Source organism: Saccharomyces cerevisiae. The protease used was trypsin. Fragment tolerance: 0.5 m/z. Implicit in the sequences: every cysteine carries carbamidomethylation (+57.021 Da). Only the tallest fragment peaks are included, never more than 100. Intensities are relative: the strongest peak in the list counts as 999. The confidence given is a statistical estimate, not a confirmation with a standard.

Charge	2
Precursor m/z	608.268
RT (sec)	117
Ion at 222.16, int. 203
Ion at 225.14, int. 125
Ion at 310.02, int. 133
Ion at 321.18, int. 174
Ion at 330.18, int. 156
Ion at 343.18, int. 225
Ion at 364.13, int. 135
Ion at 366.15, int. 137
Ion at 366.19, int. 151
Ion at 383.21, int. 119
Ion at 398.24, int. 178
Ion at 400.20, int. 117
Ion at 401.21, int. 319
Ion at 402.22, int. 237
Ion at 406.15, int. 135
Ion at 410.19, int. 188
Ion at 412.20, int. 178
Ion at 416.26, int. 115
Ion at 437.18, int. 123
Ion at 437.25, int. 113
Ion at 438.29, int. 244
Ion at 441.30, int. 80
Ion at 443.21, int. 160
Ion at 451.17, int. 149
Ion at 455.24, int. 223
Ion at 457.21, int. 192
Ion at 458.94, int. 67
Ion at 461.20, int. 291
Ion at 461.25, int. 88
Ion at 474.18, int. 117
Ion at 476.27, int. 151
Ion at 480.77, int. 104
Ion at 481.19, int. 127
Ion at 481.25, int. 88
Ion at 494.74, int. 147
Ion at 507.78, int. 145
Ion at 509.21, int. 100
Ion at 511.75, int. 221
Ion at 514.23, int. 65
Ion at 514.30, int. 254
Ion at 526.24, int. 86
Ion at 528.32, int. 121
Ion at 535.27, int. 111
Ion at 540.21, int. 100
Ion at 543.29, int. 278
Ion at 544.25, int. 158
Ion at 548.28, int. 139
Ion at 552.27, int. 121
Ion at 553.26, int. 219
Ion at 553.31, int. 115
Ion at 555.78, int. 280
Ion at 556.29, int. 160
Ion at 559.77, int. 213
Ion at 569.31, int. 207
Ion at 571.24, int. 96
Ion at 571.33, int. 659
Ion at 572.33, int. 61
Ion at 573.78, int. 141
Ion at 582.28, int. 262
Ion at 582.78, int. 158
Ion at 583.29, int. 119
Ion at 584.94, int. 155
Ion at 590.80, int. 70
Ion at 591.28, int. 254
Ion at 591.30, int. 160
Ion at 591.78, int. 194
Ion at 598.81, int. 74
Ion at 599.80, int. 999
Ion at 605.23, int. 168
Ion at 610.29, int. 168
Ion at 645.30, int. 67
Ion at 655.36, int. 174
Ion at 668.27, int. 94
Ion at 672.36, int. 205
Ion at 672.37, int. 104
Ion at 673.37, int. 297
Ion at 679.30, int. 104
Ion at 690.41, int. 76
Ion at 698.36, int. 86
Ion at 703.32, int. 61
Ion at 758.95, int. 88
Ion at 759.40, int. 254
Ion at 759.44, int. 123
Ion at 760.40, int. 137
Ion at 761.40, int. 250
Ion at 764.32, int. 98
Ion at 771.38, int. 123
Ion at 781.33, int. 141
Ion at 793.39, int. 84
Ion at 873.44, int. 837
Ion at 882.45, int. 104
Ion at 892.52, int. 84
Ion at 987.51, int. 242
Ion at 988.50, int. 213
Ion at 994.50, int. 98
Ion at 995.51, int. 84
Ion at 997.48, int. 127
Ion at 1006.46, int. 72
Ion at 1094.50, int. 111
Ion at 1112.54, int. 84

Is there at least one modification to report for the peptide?
No modification to report.

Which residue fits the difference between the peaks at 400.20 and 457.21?
Observed difference: 57.01. Matching residue: glycine (G). Residue mass: 57.02.

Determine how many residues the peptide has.
Peptide length = 13 residues.

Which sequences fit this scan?
NNNGGSTGISHAS
ID confidence: confident
Other contenders: n/a

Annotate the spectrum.
343.18  b3
383.21  b4-NH3 or y4-H2O
400.20  b4
401.21  y4
457.21  b5
514.30  y5
526.24  b6-H2O
553.26  y6-H2O
571.33  y6
572.33  y6 iso1
645.30  b7
672.36  y7
759.40  y8
873.44  y10
987.51  y11

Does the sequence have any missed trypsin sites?
No missed cleavages.

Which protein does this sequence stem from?
Vacuolar amino acid transporter 3 (AVT3, P36062), residues 21 to 33.